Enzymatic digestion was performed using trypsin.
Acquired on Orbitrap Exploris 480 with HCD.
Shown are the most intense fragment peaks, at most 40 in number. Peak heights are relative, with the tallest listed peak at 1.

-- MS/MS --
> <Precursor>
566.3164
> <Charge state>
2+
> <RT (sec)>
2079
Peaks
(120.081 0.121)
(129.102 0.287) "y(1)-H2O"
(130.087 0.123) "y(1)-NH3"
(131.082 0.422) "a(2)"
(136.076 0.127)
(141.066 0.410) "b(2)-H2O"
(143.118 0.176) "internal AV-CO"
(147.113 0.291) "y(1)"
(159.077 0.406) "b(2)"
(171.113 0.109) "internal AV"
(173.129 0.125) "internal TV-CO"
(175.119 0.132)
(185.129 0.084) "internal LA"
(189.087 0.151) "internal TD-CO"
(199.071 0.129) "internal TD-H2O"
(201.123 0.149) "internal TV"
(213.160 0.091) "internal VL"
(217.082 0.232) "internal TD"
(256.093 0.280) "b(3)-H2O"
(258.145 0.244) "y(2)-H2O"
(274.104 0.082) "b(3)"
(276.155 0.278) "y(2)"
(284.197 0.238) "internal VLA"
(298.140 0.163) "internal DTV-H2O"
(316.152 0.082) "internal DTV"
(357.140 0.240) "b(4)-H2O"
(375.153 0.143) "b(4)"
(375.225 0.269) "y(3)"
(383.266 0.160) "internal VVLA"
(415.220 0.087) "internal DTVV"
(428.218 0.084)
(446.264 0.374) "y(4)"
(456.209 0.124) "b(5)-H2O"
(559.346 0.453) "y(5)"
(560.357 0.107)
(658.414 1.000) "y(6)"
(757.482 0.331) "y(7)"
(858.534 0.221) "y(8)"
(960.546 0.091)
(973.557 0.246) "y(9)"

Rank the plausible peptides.
GTDTVVLAVEK
Reliability: 99%

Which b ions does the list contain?
b2, b3 and b4.

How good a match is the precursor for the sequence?
Theory gives m/z 566.3164; the error is then -0.1 ppm.